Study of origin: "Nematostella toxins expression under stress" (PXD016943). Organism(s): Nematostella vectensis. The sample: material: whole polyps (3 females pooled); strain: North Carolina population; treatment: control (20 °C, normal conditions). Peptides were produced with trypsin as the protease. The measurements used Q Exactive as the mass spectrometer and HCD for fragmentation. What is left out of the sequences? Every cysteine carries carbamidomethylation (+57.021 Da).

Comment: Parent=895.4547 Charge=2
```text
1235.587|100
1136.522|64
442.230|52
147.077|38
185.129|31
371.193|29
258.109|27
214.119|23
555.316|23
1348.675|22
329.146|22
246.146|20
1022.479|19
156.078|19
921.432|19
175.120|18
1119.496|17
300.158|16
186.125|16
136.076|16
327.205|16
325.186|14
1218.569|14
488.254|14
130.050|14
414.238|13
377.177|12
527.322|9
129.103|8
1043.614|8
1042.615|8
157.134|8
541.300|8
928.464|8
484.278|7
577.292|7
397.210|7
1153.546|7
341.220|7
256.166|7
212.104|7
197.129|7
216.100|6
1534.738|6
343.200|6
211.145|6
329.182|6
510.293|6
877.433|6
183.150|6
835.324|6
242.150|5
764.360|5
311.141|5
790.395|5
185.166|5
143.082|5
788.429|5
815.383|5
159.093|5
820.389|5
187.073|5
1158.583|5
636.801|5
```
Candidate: LAADAIVNTTNESLSDR (confidence 0.99)
Modified residues: none
Molecular formula: C73H124N22O30
Calculated mass: 1788.8854 Da
Precursor error: +5.3 ppm
Matched intensity: 67%
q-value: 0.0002
From protein: Protein GDAP2 homolog (gdap2, A7T167)
Residues: 63-79
Matched peaks: 143.08 is internal AA, 157.13 is a2, 175.12 is y1, 185.13 is b2, 186.13 is internal VN-CO, 187.07 is internal AD, 214.12 is internal VN, 216.10 is internal NT, 256.17 is b3, 258.11 is internal AAD, 300.16 is internal DAI, 327.21 is internal IVN, 329.15 is internal AADA, 343.20 is a4, 371.19 is b4, 377.18 is y3, 414.24 is a5, 442.23 is b5, 527.32 is a6, 555.32 is b6, 577.29 is y5, 820.39 is y7, 921.43 is y8, 1022.48 is y9, 1119.50 is y10-NH3, 1136.52 is y10, 1218.57 is y11-NH3, 1235.59 is y11, 1348.68 is y12, 1534.74 is y14